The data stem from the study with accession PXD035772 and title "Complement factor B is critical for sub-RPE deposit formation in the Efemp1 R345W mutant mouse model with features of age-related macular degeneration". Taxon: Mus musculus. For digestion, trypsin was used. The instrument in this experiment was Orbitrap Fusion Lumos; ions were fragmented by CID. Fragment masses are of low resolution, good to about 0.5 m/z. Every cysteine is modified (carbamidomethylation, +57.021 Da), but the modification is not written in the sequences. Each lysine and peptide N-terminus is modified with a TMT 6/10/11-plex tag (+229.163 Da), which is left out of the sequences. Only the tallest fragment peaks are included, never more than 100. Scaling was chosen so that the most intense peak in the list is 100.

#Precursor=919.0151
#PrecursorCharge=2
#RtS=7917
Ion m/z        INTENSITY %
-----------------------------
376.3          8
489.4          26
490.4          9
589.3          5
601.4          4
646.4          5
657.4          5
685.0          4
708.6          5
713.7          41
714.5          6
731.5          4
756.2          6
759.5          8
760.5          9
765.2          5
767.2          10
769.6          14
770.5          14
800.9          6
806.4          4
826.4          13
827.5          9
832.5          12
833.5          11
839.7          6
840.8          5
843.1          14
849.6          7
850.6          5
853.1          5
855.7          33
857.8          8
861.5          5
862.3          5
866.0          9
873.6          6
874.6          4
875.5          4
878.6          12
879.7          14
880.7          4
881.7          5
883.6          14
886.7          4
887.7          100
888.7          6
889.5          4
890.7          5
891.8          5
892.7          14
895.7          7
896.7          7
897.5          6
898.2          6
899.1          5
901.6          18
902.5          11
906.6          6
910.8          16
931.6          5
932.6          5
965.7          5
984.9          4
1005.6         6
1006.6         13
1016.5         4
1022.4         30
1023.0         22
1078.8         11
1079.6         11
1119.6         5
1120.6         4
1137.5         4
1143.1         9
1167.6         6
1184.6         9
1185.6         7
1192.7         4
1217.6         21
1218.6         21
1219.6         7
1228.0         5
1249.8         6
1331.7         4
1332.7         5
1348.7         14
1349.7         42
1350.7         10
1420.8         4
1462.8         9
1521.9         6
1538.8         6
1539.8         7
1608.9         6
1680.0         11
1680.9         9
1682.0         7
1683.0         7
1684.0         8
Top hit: STGNGLFVNNDLK (fairly confident)
PTMs: only the fixed ones
Formula: C75[13C]8H135N19[15N]2O25
Monoisotopic mass: 1836.0147 Da
Precursor error: +0.5 ppm
Explained intensity: 12%
Bond coverage: 8 of 12
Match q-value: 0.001
Neutral mass: 1836.016 Da
Residues whose order the peaks leave open: S1-N4, N10-D11
Assignments: 376.3 -> y1 | 489.4 -> y2 | 490.4 -> y2 13C | 589.3 -> b4 | 646.4 -> b5 | 759.5 -> b6 | 832.5 -> y5 | 906.6 -> b7 | 931.6 -> y6 | 1005.6 -> b8 | 1078.8 -> y7 | 1119.6 -> b9 | 1331.7 -> b11-17 | 1348.7 -> b11